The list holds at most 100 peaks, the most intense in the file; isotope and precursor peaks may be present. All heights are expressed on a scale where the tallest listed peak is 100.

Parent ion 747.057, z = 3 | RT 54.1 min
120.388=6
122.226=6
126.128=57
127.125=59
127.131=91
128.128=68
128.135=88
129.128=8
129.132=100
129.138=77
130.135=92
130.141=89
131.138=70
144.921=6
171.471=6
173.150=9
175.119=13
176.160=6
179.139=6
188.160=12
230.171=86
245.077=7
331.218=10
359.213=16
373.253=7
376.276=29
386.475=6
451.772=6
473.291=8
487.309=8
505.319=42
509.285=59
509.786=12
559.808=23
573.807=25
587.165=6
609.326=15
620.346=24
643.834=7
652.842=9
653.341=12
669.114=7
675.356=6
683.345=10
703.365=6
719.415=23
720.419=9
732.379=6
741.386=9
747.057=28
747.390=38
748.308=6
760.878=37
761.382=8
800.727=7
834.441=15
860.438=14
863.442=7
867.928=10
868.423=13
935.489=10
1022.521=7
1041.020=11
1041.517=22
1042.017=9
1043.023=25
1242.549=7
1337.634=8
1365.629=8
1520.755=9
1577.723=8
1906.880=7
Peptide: (tmt)-EGK(tmt)EDEASTDVDEK(tmt)
How sure: secure, 99%
Next best: none
From protein: Monocarboxylate transporter 1 (Slc16a1, P53986)
Protein positions: 454-467
Observed mass: 2238.149 Da
Stretches of unproven order: G2-E4
Fragment annotation: 126.128: tag reporter, 127.125: tag reporter, 127.131: tag reporter, 128.128: tag reporter, 128.135: tag reporter, 129.128: tag reporter, 129.132: tag reporter, 129.138: tag reporter, 130.135: tag reporter, 130.141: tag reporter, 131.138: tag reporter, 230.171: whole tag, 245.077: int ED, 331.218: a1, 359.213: b1, 376.276: y1, 451.772: b4^2, 487.309: y2-H2O, 505.319: y2, 509.285: b5^2, 509.786: b5^2 isotope, 573.807: b6^2, 609.326: b7^2, 620.346: y3, 643.834: b8-H2O^2, 652.842: b8^2, 653.341: b8^2 isotope, 703.365: b9^2, 719.415: y4, 720.419: y4 isotope, 741.386: p-NH3^3, 747.057: p^3, 747.390: p^3 isotope, 760.878: b10^2, 761.382: b10^2 isotope, 834.441: y5, 867.928: b12^2, 868.423: b12^2 isotope, 935.489: y6, 1022.521: y7, 1337.634: y10, 1520.755: b10

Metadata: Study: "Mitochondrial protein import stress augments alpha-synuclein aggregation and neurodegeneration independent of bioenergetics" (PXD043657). Sampled organism(s): Mus musculus. Experimental condition: material: spinal cord, Triton X-100 insoluble fraction; extract: 0.5% Triton X-100 insoluble fraction. Digest: trypsin. Data acquired on Orbitrap Fusion Lumos.